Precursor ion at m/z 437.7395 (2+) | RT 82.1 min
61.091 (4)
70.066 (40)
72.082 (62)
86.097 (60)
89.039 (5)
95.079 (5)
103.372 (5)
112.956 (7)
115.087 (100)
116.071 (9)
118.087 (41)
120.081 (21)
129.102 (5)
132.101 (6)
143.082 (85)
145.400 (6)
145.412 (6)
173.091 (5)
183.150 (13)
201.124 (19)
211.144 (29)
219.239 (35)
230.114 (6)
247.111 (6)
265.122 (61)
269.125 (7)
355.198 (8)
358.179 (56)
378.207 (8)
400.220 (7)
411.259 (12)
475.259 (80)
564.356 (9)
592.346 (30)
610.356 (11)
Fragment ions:
y1 118.087
y2 265.122
y3 378.207
y4 475.259
b2 143.082
b3 230.114
b5 400.220
b7 610.356
y2-CH4SO 201.124
y2-H2O 247.111
y4-CH4SO 411.259
b4-H2O 269.125
b7-H2O 592.346
a2 115.087
internal-LP-CO 183.150
internal-LP 211.144
internal-SGLP 355.198
internal-PLM(ox) 358.179
imm P 70.066
imm V 72.082
imm L/I 86.097
Call: AASGLPLM(ox)V
Probability correct: 0.98
Chemical formula: C38H67N9O12S; Calculated monoisotopic mass: 873.4630 Da; Mass error: +1.7 ppm; Intensity explained: 85%; Backbone bonds with an ion: 6 of 8; Stretches of unproven order: G4-L5

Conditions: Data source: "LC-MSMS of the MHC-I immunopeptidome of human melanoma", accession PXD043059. The sample was taken from Homo sapiens. The sample: extract: MHC class I immunoprecipitated peptides. Prep note: protease digestion skipped. Recorded on orbitrap.